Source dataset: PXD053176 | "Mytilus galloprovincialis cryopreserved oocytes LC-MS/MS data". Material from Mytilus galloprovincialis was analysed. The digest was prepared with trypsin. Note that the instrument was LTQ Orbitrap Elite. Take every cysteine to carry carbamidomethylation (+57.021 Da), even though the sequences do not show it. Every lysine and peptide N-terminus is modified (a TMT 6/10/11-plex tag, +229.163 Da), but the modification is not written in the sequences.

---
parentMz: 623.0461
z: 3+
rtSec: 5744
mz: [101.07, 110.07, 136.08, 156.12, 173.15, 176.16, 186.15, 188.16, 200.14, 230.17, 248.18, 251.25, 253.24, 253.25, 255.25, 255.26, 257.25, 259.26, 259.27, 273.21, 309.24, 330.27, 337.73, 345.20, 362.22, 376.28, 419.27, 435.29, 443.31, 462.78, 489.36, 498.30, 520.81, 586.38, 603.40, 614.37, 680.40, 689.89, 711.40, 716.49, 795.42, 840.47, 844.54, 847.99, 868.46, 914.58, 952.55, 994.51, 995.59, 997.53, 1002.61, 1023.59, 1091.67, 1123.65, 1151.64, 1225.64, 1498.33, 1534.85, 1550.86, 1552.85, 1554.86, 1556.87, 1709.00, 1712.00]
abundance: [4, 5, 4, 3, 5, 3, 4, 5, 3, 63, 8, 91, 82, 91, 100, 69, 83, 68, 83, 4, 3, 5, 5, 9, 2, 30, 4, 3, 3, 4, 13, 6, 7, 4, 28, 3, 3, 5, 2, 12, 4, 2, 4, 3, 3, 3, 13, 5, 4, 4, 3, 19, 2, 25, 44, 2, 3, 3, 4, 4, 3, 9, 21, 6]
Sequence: DKYSAQINLK
How sure: almost certain, 99%
Close rivals: nothing close
Monoisotopic mass: 1866.1183 Da | Source protein: Vitellogenin domain-containing protein (MGAL_10B060088, A0A8B6F476) | Location: 2747-2756 | Neutral mass: 1866.116 Da
Identified fragments: 101.07 (Q immonium) | 136.08 (Y immonium) | 230.17 (tag ion) | 345.20 (b1) | 376.28 (y1) | 489.36 (y2) | 586.38 (y3-17) | 603.40 (y3) | 689.89 (b8^2) | 716.49 (y4) | 844.54 (y5) | 952.55 (b4) | 995.59 (a5) | 1002.61 (y7) | 1023.59 (b5) | 1123.65 (a6) | 1151.64 (b6)